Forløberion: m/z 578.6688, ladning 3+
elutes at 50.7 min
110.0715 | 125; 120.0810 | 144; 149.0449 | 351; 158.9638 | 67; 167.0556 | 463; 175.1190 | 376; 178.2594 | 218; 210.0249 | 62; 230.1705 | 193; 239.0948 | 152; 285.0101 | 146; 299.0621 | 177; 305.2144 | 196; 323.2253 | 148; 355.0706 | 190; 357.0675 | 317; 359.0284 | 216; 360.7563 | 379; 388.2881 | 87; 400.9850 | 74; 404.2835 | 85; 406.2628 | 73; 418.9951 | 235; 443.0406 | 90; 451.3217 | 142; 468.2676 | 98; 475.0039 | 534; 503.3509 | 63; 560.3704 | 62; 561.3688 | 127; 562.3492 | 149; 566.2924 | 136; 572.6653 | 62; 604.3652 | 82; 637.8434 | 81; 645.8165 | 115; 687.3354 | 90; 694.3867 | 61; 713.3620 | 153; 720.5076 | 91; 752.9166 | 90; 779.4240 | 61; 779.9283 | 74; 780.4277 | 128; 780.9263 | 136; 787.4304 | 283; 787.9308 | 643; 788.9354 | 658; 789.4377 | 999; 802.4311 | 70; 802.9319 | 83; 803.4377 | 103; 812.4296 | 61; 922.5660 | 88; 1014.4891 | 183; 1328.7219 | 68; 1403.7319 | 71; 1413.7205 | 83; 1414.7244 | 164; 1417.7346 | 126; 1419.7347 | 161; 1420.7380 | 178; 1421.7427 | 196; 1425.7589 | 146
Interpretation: (tmtpro)-TC(cam)FVSDLK(tmtpro)R
Posterior probability: 99%
Chemical formula: C64[13C]14H130N16[15N]4O21S | Theoretical neutral mass: 1732.9791 Da | Precursor error: +3.1 ppm | Share of listed intensity explained: 18% | Bonds covered: 6 of 8
Peak assignments:
175.1190,y1 +R
720.5076,y3 +LK(tmtpro)
360.7563,y3^2
922.5660,y5 +SD
1328.7219,y8 +C(cam)FV
406.2628,b1 +(tmtpro)-T
566.2924,b2 +C(cam)
713.3620,b3 +F
812.4296,b4 +V
1014.4891,b6 +SD
572.6653,parent-H2O^3
120.0810,immonium F
305.2144,whole tag

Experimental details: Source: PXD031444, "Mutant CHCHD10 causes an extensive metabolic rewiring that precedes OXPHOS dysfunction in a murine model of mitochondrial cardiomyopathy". Sample from Mus musculus. The peptides result from digestion with trypsin. Fragmentation: HCD; instrument: Orbitrap Fusion Lumos.